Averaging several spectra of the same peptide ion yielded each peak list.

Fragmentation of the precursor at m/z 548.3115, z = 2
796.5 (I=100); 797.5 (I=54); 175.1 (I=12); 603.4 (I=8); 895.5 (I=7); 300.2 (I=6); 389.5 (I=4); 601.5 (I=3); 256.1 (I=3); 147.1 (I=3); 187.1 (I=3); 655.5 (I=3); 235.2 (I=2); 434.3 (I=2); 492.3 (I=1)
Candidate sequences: {"SLVPPASATPR": 0.80, "WLAEKHRR": 0.05}
Ion assignments (first sequence):
- y(1), 175.1
- b(3), 300.2
- y(8), 796.5
- y(8) 13C, 797.5
- y(9), 895.5

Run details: Species sampled: Zea mays. The fragmentation method was HCD. Low-resolution MS/MS; allow 0.5 m/z on fragment masses.